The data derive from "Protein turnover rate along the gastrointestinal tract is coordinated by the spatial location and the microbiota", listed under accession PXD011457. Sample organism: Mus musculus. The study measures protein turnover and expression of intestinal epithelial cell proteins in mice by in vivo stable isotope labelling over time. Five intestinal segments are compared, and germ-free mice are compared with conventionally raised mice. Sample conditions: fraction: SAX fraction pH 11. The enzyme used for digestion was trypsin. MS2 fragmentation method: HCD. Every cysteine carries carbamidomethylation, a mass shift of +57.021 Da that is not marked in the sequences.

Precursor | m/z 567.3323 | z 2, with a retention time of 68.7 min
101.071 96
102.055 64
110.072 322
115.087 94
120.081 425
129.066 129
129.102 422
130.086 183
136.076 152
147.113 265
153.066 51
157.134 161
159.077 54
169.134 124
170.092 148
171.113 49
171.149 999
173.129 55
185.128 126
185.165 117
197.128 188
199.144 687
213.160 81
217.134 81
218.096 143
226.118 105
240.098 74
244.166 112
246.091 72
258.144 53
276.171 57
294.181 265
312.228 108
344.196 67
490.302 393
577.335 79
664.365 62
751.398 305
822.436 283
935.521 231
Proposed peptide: VVLASSSPVFK (confidence 99%)
Modified residues: none
Calculated monoisotopic mass: 1132.6492 Da
Error: +0.7 ppm
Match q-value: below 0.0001
Protein match: Kelch-like ECH-associated protein 1 (Keap1, Q9Z2X8)
Residues: 98-108
Protein's organism: Mus musculus
Neutral mass: 1132.650 Da
Order not fixed by the main ion series: P8-V9
Identified fragments:
171.149 → a2+
199.144 → b2+
120.081 → F immonium
129.102 → y1-H2O+
490.302 → y4+
751.398 → y7+
822.436 → y8+
294.181 → y2+
147.113 → y1+
935.521 → y9+
197.128 → int. PV
130.086 → y1-NH3+
157.134 → int. LA-CO
185.128 → int. LA
169.134 → int. PV-CO
185.165 → int. VL-CO
312.228 → b3+
213.160 → int. VL
577.335 → y5+
344.196 → int. PVF
664.365 → y6+
276.171 → y2-H2O+
159.077 → int. AS